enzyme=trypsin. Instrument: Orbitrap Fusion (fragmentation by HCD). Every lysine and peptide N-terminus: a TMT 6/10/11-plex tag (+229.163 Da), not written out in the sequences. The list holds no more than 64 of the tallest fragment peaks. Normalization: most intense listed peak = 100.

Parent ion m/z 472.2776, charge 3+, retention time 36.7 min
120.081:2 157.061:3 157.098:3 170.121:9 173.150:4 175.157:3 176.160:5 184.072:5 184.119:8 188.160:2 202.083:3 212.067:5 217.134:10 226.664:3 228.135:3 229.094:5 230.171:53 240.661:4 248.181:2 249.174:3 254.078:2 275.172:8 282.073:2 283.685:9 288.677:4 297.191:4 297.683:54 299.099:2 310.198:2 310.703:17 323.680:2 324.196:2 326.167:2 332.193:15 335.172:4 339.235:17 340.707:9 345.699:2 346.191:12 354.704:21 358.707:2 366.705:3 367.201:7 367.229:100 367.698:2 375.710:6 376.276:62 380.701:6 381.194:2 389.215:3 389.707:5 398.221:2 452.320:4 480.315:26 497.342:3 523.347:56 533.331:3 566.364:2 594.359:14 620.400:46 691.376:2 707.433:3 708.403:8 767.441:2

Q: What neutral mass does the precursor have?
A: 1413.811 Da, obtained as 3 × (m/z − 1.00728).

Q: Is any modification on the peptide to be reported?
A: The answer is no.

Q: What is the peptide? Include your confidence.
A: HINNSPFK (prob. 0.99)

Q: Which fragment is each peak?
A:
  120.081 imm(F)
  184.072 internal-NS-H2O
  184.119 b1++
  202.083 internal-NS
  228.135 internal-IN
  229.094 internal-NN
  230.171 cleaved tag
  240.661 b2++
  288.677 b3-H2O++
  297.683 b3++
  310.703 y3++
  339.235 a1
  345.699 b4-H2O++
  346.191 b4-NH3++
  354.704 b4++
  367.229 b1
  376.276 y1
  389.215 b5-H2O++
  389.707 b5-NH3++
  398.221 b5++
  452.320 a2
  480.315 b2
  523.347 y2
  566.364 a3
  594.359 b3
  620.400 y3
  691.376 b4-NH3
  707.433 y4
  708.403 b4

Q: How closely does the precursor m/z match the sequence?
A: The theoretical value, m/z 472.2784, yields a relative error of -1.7 ppm.

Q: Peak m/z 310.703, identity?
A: The signal at m/z 310.703 corresponds to y3++, namely the last 3 residues (PFK), charge 2+.

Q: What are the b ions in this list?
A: b1, b2, b3, b4 and b5.

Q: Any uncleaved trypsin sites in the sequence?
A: Zero missed sites.